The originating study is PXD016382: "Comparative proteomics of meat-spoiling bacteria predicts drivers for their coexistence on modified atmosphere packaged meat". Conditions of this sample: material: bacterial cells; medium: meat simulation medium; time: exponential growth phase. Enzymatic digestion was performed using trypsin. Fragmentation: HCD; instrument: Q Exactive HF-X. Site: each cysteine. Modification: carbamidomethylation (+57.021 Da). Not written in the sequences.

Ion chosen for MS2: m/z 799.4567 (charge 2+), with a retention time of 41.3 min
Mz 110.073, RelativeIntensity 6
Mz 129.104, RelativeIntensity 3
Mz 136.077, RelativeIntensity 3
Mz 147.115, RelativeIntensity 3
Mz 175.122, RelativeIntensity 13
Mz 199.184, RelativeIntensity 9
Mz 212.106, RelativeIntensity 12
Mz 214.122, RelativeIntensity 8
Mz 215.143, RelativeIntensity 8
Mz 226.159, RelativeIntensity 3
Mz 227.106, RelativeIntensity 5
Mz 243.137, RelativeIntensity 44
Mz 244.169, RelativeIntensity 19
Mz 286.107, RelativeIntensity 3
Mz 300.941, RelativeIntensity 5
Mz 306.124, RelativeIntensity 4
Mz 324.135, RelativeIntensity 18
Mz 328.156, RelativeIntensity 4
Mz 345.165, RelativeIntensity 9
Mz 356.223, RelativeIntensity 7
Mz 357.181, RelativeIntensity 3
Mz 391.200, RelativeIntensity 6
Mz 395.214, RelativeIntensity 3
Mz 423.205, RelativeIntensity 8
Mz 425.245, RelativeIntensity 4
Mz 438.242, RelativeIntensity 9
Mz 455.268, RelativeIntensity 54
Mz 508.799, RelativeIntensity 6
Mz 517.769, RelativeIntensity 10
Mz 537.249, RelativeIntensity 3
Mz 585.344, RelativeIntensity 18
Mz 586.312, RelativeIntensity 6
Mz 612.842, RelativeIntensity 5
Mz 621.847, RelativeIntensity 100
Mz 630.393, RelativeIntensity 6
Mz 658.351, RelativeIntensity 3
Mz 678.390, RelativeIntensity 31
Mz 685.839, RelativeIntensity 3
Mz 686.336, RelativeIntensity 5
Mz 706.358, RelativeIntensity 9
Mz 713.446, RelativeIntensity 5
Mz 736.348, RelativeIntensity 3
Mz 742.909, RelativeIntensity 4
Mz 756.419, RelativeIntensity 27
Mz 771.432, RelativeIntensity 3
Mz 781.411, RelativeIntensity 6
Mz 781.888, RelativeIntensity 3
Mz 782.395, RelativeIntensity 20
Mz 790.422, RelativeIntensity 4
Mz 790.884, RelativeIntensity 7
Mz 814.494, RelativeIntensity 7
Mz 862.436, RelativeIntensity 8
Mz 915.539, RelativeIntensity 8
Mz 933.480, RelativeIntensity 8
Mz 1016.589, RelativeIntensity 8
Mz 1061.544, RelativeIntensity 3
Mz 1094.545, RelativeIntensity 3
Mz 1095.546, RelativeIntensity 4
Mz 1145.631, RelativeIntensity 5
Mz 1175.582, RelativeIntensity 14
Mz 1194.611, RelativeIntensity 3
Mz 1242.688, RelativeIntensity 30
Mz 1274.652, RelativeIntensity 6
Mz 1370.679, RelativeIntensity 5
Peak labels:
175.122 y1
585.344 y5
713.446 y6
814.494 y7
915.539 y8
1016.589 y9
508.799 y9++
1145.631 y10
1242.688 y11
621.847 y11++
678.390 y12++
742.909 y13++
243.137 b2
356.223 b3
612.842 y11-H2O++
215.143 a2
226.159 int KP
227.106 int PE
328.156 int PET
658.351 int PETTTK
Putative peptide: LELPETTTKPVVDR
Posterior probability: 99%
Mods: none
Elemental formula: C70H120N18O24
Mass error: +16.6 ppm
Cleavages seen: 10 of 13
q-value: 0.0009
Precursor neutral mass: 1596.899 Da